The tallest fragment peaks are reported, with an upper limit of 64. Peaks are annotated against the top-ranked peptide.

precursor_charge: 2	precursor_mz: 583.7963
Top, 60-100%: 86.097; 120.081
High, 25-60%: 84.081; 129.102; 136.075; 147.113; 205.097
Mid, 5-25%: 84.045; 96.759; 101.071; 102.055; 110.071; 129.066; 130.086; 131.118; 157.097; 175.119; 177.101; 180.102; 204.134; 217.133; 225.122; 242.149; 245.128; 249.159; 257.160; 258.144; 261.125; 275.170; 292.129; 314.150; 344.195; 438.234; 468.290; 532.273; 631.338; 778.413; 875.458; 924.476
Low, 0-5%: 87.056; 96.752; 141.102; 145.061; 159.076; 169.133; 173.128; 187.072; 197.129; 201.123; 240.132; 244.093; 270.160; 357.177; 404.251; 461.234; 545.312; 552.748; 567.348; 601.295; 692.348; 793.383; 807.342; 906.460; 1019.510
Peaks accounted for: y1 +K = 147.113, y2 +Q = 275.170, y4 +AD = 461.234, y5 +A = 532.273, y6 +V = 631.338, y7 +F = 778.413, y8 +P = 875.458, y8 2+ = 438.234, y10 +GS = 1019.510, b2 +FG = 205.097, b3 +S = 292.129, y1-H2O = 129.102, y1-NH3 = 130.086, y2-H2O = 257.160, y2-NH3 = 258.144, a2 = 177.101, int. VAA = 242.149, int. PFV = 344.195, int. VAAD = 357.177, int. PFVAAD = 601.295, imm(Q-NH3) = 84.045, imm(K-NH3) = 84.081, imm(Q) = 101.071, imm(F) = 120.081
Ranking:
1. FGSPFVAADQK [firm, 99%]
PTMs: none; Chemical formula: C54H79N13O16; Calculated mass: 1165.5768 Da; Error: +1.1 ppm; Backbone bonds with an ion: 9 of 10; From protein: RanBD1 domain-containing protein (TRIADDRAFT_61646, B3SBK3); Neutral mass: 1165.578 Da; Residues whose order the peaks leave open: A8-D9

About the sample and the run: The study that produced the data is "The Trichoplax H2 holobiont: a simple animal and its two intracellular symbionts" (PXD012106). Origin (species): Trichoplax sp. H2. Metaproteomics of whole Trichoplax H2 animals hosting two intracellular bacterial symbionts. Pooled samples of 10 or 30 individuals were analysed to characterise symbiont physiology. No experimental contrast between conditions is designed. Recorded for this sample: material: whole animals. Proteins were subjected to digestion with trypsin. Peptides were fragmented with HCD and the spectra were recorded on Q Exactive.